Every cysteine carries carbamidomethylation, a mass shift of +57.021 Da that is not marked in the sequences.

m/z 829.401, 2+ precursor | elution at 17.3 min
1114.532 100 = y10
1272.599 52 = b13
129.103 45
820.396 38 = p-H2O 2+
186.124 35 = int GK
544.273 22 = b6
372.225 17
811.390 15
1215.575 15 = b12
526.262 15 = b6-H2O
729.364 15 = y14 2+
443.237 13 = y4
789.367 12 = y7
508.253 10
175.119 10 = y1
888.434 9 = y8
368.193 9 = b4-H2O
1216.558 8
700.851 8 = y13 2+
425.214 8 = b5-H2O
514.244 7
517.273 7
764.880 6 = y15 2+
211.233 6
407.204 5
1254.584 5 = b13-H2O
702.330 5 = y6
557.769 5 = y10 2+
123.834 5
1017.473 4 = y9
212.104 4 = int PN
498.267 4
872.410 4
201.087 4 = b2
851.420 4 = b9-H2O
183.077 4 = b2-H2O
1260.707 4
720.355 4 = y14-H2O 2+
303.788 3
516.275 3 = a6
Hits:
- EAGKGTPEVSCVGPNR: very strong, 99%
Explained intensity: 74%; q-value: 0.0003; Protein match: Filamin-A-like (LOC116305872, A0A6P8IWE9); Residues whose order the peaks leave open: K4-T6, C11-V12, P14-N15

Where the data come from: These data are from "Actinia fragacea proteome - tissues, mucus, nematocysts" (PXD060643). The sample was taken from Actinia fragacea. Recorded for this sample: extract: SDT buffer protein extract, trypsin digest. Cleavage enzyme: trypsin. Spectra from Q Exactive HF, fragmentation method HCD.